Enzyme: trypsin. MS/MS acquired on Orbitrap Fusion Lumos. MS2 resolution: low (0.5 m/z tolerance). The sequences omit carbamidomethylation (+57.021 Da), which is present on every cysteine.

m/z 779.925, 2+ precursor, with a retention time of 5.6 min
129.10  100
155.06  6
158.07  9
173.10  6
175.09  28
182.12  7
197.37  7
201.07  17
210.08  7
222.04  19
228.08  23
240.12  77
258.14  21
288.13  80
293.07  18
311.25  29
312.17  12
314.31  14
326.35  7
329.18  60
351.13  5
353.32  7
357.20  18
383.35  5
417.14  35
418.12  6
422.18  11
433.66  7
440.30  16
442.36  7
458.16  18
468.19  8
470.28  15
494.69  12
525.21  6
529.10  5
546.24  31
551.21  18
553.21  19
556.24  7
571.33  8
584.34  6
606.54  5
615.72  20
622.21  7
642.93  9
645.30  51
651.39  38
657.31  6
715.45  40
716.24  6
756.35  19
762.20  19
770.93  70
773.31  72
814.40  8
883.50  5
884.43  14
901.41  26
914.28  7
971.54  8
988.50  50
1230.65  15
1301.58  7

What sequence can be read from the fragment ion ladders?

Precursor neutral mass is 1557.835 Da (m/z 779.925, charge state 2+).

y series, read from the C-terminus, starting from water plus a proton (19.018):
y1 175.09: +156.07 = R
y2 288.13: +113.04 = L/I
y3 417.14: +129.01 = E
y4 546.24: +129.10 = E
y5 645.30: +99.06 = V
y6 773.31: +128.01 = K/Q
y7 901.41: +128.10 = K/Q
y8 988.50: +87.09 = S
y10 1230.65: +242.15 = a gap (could be E + L/I, or K/Q + N, in either order)
y11 1301.58: +70.93 = A
Last y ion to whole peptide (MH+): 257.26 = a gap (could be A + W, or C(+57.02) + P, or E + K/Q, or R + T, in either order)

b series, N-terminal residue first, counted from a proton (1.007):
b2 258.14: +257.13 = a gap (could be A + W, or C(+57.02) + P, or E + K/Q, or R + T, in either order)
b3 329.18: +71.04 = A
b4 458.16: +128.98 = E
b5 571.33: +113.17 = L/I

What the steps support is [gap 257.13]AELS(K/Q)(K/Q)VEELR; they leave the rest open. L stands for leucine or isoleucine, which have the same mass.

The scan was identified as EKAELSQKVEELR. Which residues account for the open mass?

257.13: EK, 257.138 by calculation
Its calculated mass is 1557.836 Da, and the precursor gives 1557.835.

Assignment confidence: secure, 99%
Annotation: 158.07 (y1-NH3), 175.09 (y1), 240.12 (b2-H2O), 258.14 (b2), 288.13 (y2), 311.25 (b3-H2O), 329.18 (b3), 417.14 (y3), 418.12 (y3 13C), 440.30 (b4-H2O), 442.36 (y7-H2O++), 458.16 (b4), 494.69 (y8++), 546.24 (y4), 551.21 (y9++), 553.21 (b5-H2O), 571.33 (b5), 615.72 (y10++), 645.30 (y5), 651.39 (y11++), 715.45 (y12++), 756.35 (y6-NH3), 770.93 (prec-H2O++), 773.31 (y6), 883.50 (y7-H2O), 884.43 (y7-NH3), 901.41 (y7), 971.54 (y8-NH3), 988.50 (y8), 1230.65 (y10), 1301.58 (y11)